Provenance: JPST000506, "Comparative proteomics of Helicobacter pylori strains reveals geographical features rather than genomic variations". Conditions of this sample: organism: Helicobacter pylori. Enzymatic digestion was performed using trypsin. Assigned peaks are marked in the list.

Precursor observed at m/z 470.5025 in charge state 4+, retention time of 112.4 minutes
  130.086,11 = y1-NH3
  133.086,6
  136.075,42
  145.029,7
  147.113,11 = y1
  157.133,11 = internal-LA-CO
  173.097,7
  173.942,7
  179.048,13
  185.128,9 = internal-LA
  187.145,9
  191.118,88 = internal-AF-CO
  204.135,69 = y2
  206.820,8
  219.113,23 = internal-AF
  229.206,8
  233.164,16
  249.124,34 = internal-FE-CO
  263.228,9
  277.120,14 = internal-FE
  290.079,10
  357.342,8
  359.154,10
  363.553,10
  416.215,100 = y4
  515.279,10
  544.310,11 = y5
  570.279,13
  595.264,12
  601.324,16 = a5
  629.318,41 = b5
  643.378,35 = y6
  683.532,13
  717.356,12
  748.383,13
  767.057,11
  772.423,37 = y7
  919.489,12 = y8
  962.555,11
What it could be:
1. NNRPFFLAFEVKPDGK 99%
Formula: C88H131N23O23
Calculated mass: 1877.9788 Da
Mass error: +1.1 ppm
Explained intensity: 66%
Bond coverage: 8 of 15
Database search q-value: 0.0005
Precursor neutral mass: 1877.981 Da
Order not shown by the fragments: N1-F5, F6-A8, P13-D14